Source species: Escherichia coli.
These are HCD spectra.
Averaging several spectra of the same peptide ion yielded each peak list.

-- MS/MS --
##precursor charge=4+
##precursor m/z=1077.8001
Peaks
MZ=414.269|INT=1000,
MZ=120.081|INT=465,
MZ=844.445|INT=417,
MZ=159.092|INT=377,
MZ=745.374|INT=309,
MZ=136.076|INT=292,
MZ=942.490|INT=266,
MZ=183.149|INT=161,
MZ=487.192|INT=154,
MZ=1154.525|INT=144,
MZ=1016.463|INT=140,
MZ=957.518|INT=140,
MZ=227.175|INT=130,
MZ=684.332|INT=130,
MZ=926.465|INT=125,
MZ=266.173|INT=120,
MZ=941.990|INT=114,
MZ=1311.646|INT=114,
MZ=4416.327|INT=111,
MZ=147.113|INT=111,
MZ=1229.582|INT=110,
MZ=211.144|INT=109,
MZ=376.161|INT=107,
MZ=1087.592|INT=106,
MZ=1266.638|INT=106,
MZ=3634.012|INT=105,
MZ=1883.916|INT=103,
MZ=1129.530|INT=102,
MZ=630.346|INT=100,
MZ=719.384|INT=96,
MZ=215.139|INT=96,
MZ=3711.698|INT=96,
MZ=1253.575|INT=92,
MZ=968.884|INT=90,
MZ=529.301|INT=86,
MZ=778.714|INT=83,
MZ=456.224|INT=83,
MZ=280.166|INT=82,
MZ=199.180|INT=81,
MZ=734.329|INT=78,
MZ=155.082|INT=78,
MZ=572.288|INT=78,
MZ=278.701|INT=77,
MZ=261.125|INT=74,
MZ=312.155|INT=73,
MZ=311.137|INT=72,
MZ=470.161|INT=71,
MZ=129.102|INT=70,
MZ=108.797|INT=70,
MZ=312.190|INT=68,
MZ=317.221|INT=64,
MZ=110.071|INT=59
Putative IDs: {"WLLDQAEC(cam)IVTLWN(deam)GQPISVTPPNFVELEIVDTDPGLK": 0.45, "WLLDQAEC(cam)IVTLWNGQPISVTPPN(deam)FVELEIVDTDPGLK": 0.45}
Localization is not certain.
Protein's organism: Escherichia coli
Peak annotations, taking the likeliest candidate: 414.269 y4; 120.081 imm(F); 844.445 y8; 159.092 imm(W); 745.374 y7; 183.149 int. PI-CO; 487.192 int. WN(deam)GQ; 1016.463 b8; 957.518 y9; 227.175 int. LL; 684.332 int. PPNFVE; 941.990 y17++; 1311.646 b11-H2O; 147.113 y1; 211.144 int. PI; 1129.530 b9; 630.346 y6; 215.139 int. TL; 529.301 y5; 456.224 int. PPNF; 199.180 int. LL-CO; 155.082 int. PG; 129.102 y1-H2O; 317.221 y3